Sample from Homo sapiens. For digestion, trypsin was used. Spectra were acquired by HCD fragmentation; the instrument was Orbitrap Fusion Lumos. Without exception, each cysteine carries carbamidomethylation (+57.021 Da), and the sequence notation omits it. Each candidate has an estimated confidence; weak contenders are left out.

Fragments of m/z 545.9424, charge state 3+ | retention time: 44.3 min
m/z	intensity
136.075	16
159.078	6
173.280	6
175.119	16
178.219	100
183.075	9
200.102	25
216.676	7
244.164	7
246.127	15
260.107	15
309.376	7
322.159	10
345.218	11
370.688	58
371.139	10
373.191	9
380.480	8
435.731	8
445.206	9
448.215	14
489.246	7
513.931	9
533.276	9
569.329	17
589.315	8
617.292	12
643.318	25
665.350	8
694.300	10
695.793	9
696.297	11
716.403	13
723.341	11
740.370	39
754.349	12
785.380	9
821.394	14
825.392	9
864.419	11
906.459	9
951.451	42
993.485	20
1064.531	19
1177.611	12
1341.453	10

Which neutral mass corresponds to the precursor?
1634.805 Da, which is the difference m/z − 1.00728 multiplied by 3.

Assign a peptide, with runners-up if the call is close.
AQVCLISSSK(gg)SGER
Reliability: near certain

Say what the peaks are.
y1 at 175.119, b2-NH3 at 183.075, b2 at 200.102, int VCL at 373.191, y4 at 448.215, y10^2 at 589.315, y7 at 864.419, y8 at 951.451, y9 at 1064.531, y10 at 1177.611

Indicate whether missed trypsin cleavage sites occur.
Zero missed sites.

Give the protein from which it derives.
General transcription factor 3C polypeptide 3 (GTF3C3, Q9Y5Q9), residues 571 to 584.

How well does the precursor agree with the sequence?
Calculation gives m/z 545.9421, hence an error of +0.5 ppm.